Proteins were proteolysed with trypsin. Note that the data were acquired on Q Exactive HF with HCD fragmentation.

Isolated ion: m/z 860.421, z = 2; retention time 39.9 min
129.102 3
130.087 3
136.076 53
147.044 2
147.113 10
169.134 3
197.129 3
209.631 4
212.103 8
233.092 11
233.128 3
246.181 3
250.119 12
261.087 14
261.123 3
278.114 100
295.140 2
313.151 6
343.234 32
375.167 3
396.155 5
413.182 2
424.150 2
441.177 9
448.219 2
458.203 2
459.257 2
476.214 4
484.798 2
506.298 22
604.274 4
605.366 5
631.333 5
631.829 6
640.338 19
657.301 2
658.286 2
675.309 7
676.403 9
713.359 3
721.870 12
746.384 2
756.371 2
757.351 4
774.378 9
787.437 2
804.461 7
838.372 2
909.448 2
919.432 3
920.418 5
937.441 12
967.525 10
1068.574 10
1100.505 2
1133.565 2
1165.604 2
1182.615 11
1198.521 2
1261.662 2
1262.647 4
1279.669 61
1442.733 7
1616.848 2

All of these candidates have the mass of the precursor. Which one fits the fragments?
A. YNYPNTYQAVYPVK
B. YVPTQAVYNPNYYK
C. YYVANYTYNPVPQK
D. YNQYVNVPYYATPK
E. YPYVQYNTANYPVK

Choice A (YNYPNTYQAVYPVK). b and y ion matches: 16 for A, 2 for B, 1 for C, 4 for D and 6 for E.

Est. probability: 99%
Fragment ions:
mz,ion
278.114,b2+
1279.669,y11+
136.076,Y immonium
343.234,y3+
506.298,y4+
640.338,y11++
261.087,b2-NH3+
721.870,y12++
250.119,a2+
1182.615,y10+
967.525,y8+
147.113,y1+
1068.574,y9+
441.177,b3+
676.403,y6+
212.103,internal PN
1442.733,y12+
804.461,y7+
675.309,internal PNTYQA
631.829,y11-NH3++
313.151,internal PNT
605.366,y5+
631.333,y11-H2O++
604.274,internal PNTYQ
476.214,internal YPNT
1262.647,y11-NH3+
197.129,internal PV
375.167,internal NYP
130.087,y1-NH3+
129.102,y1-H2O+
233.128,internal YP-CO
246.181,y2+
169.134,internal PV-CO
261.123,internal YP
713.359,y12-NH3++
295.140,internal PNT-H2O
1261.662,y11-H2O+
413.182,a3+
459.257,internal VYPV
787.437,y7-NH3+
424.150,b3-NH3+